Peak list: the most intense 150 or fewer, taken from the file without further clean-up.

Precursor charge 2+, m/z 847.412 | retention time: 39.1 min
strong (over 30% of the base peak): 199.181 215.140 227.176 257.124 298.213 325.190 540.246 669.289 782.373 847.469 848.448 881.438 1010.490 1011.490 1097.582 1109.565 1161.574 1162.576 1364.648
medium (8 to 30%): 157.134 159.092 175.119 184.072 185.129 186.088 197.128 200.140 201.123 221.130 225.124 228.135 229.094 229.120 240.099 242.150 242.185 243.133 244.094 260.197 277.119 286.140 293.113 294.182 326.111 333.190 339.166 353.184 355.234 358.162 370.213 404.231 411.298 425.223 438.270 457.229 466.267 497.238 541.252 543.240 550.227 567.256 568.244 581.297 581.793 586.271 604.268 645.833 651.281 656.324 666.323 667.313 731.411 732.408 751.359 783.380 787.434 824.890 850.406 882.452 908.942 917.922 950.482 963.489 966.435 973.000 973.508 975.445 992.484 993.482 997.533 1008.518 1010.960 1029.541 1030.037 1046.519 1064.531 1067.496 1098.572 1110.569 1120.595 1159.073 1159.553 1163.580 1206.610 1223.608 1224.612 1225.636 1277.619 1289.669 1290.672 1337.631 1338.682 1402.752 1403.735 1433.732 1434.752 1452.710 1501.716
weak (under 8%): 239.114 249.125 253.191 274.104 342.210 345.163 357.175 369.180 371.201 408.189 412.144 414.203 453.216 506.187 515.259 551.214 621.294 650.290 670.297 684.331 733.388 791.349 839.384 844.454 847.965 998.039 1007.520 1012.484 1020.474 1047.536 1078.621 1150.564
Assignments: [(294.182, "y2 +FK"), (425.223, "y3 +M"), (540.246, "y4 +D"), (669.289, "y5 +E"), (782.373, "y6 +I"), (881.438, "y7 +V"), (1010.490, "y8 +E"), (1109.565, "y9 +V"), (1223.608, "y10 +N"), (1337.631, "y11 +N"), (243.133, "b2 +EL"), (357.175, "b3 +N"), (684.331, "b6 +NNV"), (408.189, "y3-NH3"), (651.281, "y5-H2O"), (992.484, "y8-H2O"), (497.238, "y8-NH3++"), (225.124, "b2-H2O"), (339.166, "b3-H2O"), (453.216, "b4-H2O"), (567.256, "b5-H2O"), (568.244, "b5-NH3"), (666.323, "b6-H2O"), (667.313, "b6-NH3"), (1007.520, "b9-H2O"), (1008.518, "b9-NH3"), (215.140, "a2"), (358.162, "internal IED"), (457.229, "internal VIED"), (541.252, "y4 iso1"), (670.297, "y5 iso1"), (783.380, "y6 iso1"), (993.482, "y8-H2O iso1"), (1011.490, "y8 iso1"), (1110.569, "y9 iso1"), (1224.612, "y10 iso1")]
Top candidate: ELNNNVEVIEDMFK
Match probability: 99%
Molecular formula: C73H116N18O26S | Calculated mass: 1692.8029 Da | Share of listed intensity explained: 28% | Bond coverage: 11 of 13 | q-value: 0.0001
Likely also present: QGALLLEQDGIIKPWM[+15.9949]GGEISLR, 3+, precursor 847.46. Ions: y1 175.119, b2 186.088, b3 257.124, y10 1161.574, y11 1289.669, y12 1402.752

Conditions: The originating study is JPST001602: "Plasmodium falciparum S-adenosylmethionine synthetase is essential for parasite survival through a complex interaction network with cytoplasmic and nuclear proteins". Experimental condition: organism: Plasmodium falciparum; strain: NF54; extract: streptavidin pull-down of biotinylated proteins; method: nanoLC-MS/MS Orbitrap Exploris 480 DDA positive mode. Proteins were cut into peptides with trypsin. How were the ions fragmented? By HCD.